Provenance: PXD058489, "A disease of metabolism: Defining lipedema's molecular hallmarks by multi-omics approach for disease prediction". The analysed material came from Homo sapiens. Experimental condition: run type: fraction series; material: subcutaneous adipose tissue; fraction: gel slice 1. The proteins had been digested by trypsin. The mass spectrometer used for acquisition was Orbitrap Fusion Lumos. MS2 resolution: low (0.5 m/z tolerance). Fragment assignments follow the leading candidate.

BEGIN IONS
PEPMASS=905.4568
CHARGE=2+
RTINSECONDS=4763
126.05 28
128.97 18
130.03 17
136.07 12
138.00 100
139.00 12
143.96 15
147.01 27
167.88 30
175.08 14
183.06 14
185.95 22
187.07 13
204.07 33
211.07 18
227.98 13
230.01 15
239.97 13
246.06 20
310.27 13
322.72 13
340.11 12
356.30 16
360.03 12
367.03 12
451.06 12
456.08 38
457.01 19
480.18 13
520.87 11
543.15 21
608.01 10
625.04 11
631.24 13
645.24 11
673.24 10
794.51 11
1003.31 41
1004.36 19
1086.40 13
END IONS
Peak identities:
y2 +VK	246.06
y4 +PI	456.08
y5 +S	543.15
y9	1003.31
b2 +SS	175.08
b4 +QG	360.03
y1-H2O	128.97
y2-H2O	227.98
y1 or a2	147.01
imm(Y)	136.07
y9 M+1	1004.36
Putative peptide: SSQGATQM[Oxidation]PLYSSPIVK
Probability correct: 90%
Theoretical neutral mass: 1808.8979 Da
Matched intensity: 31%
Cleavages seen: 6 of 16
Protein match: Hormone-sensitive lipase (LIPE, Q05469)
Location: 950-966
Taxon: Homo sapiens
Measured neutral mass: 1808.899 Da
Order not fixed by the main ion series: Q3-G4, A5-M8, P9-S12, P14-I15, V16-K17